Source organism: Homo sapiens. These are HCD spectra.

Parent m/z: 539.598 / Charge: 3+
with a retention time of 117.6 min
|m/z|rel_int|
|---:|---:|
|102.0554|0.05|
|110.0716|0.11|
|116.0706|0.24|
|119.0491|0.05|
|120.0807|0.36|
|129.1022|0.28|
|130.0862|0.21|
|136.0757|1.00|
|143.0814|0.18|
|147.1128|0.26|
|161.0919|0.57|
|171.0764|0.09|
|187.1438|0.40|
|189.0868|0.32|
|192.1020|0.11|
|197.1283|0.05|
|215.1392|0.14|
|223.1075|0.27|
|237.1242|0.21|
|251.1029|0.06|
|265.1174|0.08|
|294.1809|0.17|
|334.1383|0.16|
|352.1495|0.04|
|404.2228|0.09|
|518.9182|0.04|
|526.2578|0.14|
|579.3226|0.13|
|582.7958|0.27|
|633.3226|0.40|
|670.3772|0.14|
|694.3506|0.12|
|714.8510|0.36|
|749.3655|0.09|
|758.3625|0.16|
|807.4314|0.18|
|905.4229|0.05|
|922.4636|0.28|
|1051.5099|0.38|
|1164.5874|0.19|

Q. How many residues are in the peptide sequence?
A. It has 13 residues.

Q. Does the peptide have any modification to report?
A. None to report.

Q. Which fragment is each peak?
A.
147.1128: y1 +K
294.1809: y2 +F
579.3226: y4 +RE
694.3506: y5 +D
807.4314: y6 +L
404.2228: y6²⁺
922.4636: y7 +D
1051.5099: y8 +E
526.2578: y8²⁺
1164.5874: y9 +L
582.7958: y9²⁺
633.3226: y10²⁺ +T
714.8510: y11²⁺ +Y
758.3625: y12²⁺ +S
189.0868: b2 +TS
352.1495: b3 +Y
129.1022: y1-H2O
130.0862: y1-NH3
749.3655: y12-H2O²⁺
171.0764: b2-H2O
334.1383: b3-H2O
905.4229: b8-H2O
161.0919: a2
187.1438: int. TL-CO
197.1283: int. TL-H2O
215.1392: int. TL
223.1075: int. SY-CO
237.1242: int. YT-CO
251.1029: int. SY
265.1174: int. YT
102.0554: immonium E
120.0807: immonium F
136.0757: immonium Y

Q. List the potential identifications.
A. {"TSYTLEDLDREFK": 0.99}

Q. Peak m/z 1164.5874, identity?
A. m/z 1164.5874, ion y9, the last 9 residues (LEDLDREFK), charge 1+.

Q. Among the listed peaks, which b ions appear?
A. b2 and b3.

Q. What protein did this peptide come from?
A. UDP-glucuronosyltransferase 1A9 (UGT1A9, O60656), residues 79 to 91.